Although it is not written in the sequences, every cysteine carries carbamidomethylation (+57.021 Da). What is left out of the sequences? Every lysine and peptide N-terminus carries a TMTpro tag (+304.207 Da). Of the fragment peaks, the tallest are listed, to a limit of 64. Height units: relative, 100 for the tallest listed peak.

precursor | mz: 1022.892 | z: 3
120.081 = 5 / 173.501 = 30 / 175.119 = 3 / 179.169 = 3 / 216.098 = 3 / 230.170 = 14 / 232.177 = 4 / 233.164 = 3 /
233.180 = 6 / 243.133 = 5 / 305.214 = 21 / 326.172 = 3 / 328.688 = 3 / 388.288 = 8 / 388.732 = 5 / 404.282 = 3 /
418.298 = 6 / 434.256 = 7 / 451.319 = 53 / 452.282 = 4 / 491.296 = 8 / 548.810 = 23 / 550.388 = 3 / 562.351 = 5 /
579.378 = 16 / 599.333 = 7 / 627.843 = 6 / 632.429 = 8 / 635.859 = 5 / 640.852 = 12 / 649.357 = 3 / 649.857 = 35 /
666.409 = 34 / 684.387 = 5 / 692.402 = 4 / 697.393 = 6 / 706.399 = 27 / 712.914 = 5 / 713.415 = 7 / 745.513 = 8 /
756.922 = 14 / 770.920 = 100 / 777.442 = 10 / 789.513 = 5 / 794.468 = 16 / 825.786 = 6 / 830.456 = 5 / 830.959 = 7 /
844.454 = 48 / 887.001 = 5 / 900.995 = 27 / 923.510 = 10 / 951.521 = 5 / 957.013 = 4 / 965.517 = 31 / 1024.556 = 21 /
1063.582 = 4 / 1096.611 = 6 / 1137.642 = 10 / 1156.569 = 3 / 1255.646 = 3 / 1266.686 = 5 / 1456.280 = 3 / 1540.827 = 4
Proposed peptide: EKDDTTIEFLELTEQSQK
ID confidence: secure
Mods: only the fixed ones
Theoretical neutral mass: 3065.6590 Da
Intensity explained: 73%
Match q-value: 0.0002
Protein: A-kinase anchoring protein 9 (Akap9, A0A0G2K548)
Location: 207-224
Protein's organism: Rattus norvegicus
Order taken from the database: K2-D3
Assigned peaks: 770.920 b8++; 451.319 y1; 844.454 b9++; 649.857 b6++; 666.409 y3; 965.517 b11++; 900.995 b10++; 706.399 b7++; 548.810 b4++; 1024.556 y6; 305.214 intact tag; 579.378 y2; 794.468 y4; 640.852 b6-H2O++; 923.510 y5; 1137.642 y7; 777.442 y4-NH3; 491.296 b3++; 599.333 b5++; 434.256 b1; 1096.611 b4; 697.393 b7-H2O++; 562.351 y2-NH3; 388.732 y4-H2O++; 120.081 immonium F; 1266.686 y8; 243.133 internal IE; 1063.582 b13-H2O++; 1540.827 b8; 216.098 internal QS

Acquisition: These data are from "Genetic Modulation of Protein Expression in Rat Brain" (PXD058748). Organism of origin: Rattus norvegicus. Conditions of this sample: material: whole brain. Digestion was done with trypsin. MS/MS on Orbitrap Fusion, fragmentation by HCD.